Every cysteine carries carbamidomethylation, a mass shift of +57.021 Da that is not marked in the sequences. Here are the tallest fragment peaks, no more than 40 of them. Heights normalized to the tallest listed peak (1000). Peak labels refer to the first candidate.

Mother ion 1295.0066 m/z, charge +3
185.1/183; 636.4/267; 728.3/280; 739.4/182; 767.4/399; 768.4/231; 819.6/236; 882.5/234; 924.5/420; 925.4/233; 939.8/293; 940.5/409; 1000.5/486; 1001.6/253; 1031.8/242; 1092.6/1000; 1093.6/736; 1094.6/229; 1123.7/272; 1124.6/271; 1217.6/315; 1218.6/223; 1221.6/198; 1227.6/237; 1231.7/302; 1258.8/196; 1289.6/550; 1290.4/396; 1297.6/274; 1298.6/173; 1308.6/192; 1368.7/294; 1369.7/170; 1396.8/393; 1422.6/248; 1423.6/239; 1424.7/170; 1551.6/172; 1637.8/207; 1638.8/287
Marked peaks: nothing assigned
ID: none found
Observed mass: 3881.998 Da

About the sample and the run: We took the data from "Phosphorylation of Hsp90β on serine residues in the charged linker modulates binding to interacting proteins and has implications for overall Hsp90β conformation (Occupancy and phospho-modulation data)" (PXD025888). The specimen is from Homo sapiens. Run on Orbitrap Fusion. The fragment scans are low resolution (about ±0.5 m/z).